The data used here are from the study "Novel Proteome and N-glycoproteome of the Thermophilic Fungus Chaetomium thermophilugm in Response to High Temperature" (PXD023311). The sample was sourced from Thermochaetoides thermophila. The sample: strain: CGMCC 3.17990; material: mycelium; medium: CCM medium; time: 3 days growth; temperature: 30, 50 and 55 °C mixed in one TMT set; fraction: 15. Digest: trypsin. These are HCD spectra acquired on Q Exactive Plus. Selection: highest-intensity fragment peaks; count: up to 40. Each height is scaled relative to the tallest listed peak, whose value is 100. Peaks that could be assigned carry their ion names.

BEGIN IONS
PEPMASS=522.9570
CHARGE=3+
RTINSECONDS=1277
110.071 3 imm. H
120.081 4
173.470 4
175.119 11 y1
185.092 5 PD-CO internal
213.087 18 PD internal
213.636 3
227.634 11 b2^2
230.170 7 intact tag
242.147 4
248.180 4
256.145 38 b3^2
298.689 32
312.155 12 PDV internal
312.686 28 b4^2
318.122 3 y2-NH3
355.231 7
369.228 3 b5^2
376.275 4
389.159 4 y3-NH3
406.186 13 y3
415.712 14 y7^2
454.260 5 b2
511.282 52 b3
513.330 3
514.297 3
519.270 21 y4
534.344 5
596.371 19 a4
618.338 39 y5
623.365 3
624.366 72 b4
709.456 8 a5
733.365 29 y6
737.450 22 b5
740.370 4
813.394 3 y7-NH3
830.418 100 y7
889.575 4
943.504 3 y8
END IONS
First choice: (+229.16)-SHGLIPDVIAC(+57.02)R [confident]
Monoisotopic mass: 1565.8551 Da
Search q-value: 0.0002
Protein match: CTP synthase (CTHT_0000390, G0RXU2)
Observed mass: 1565.849 Da